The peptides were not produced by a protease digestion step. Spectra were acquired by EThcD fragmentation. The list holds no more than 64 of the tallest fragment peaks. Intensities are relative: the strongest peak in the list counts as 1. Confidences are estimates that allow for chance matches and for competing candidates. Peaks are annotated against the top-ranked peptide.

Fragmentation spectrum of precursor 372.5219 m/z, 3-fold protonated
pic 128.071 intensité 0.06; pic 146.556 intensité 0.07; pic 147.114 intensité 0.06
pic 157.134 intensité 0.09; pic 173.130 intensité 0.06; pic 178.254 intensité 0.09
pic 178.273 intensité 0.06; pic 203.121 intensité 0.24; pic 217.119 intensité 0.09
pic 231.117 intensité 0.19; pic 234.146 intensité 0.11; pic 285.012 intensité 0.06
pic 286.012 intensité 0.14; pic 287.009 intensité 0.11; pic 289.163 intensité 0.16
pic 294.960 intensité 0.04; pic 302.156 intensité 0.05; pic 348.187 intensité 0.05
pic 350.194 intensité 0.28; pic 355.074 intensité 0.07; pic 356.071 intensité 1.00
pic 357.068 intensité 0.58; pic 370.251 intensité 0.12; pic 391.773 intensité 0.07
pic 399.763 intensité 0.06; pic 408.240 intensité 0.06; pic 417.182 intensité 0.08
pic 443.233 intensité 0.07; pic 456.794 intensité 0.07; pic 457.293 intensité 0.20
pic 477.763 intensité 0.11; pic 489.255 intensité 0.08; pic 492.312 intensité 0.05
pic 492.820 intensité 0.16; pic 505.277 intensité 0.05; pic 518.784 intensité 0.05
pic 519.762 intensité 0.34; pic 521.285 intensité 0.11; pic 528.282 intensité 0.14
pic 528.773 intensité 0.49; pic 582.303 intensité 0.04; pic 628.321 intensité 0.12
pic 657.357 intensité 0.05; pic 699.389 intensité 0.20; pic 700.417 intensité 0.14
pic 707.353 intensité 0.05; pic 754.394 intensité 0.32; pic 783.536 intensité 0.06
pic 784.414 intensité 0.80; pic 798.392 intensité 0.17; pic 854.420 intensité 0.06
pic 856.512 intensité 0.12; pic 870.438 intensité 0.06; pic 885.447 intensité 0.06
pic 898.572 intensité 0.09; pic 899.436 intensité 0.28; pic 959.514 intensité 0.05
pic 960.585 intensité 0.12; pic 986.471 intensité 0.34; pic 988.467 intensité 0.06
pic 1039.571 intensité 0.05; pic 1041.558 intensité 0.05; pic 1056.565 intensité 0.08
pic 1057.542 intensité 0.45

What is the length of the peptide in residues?
The peptide is 10 residues long.

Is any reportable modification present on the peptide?
No reportable modification.

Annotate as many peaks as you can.
y1 +K at 147.114; y2 +S at 234.146; y4 +RD at 505.277; y6 +PP at 699.389; y6^2 at 350.194; y8 +AD at 885.447; y8^2 at 443.233; z4 at 489.255; z7 +DPP at 798.392; b2 +MV at 231.117; b3 +A at 302.156; b4 +D at 417.182; c6 at 628.321; c7 +R at 784.414; c8 +D at 899.436; c9 +S at 986.471; y2-17 at 217.119; z8+1 at 870.438; a2 at 203.121

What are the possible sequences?
MVADPPRDSK
Match confidence: 0.99
Not ruled out: none in contention